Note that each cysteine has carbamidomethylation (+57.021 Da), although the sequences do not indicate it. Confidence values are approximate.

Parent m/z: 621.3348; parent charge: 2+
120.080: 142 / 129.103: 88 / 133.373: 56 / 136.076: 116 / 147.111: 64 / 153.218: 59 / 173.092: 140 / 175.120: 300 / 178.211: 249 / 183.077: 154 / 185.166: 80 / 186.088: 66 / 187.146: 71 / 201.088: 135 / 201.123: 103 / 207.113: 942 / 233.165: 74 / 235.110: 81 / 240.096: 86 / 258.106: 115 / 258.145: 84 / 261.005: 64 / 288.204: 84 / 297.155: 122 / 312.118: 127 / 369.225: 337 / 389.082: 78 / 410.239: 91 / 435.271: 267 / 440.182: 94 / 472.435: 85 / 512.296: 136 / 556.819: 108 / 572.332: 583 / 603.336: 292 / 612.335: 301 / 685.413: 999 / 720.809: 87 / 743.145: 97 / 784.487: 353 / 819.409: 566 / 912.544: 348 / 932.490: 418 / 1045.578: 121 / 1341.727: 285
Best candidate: EAEQVLHFLR
Probability correct: 99%
Other candidates: none found
Elemental formula: C56H88N16O16 | Calculated monoisotopic mass: 1240.6564 Da | Precursor mass error: -1.1 ppm | Cleavages seen: 9 of 9 | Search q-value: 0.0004 | Measured neutral mass: 1240.655 Da
Fragment ions:
m/z 685.413: y5
m/z 572.332: y4
m/z 784.487: y6
m/z 912.544: y7
m/z 612.335: prec-H2O 2+
m/z 175.120: y1
m/z 435.271: y3
m/z 183.077: b2-H2O
m/z 120.080: Imm-F
m/z 173.092: a2
m/z 512.296: y8-H2O 2+
m/z 201.088: b2
m/z 312.118: b3-H2O
m/z 556.819: y9 2+
m/z 440.182: b4-H2O
m/z 288.204: y2

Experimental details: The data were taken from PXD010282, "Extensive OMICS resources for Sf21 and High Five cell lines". Species listed for the study: Spodoptera frugiperda and Trichoplusia ni. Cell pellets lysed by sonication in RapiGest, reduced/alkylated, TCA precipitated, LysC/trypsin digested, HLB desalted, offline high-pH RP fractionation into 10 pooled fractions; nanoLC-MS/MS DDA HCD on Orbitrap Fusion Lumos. Sample conditions: strain: High Five; material: cells; extract: tryptic peptides, high pH reversed-phase prefractionated; method: MaxQuant Andromeda peak list, HCD FTMS. Enzyme used for proteolysis: trypsin. Multiply charged fragments may be listed at their singly charged m/z, since the data were charge-deconvoluted.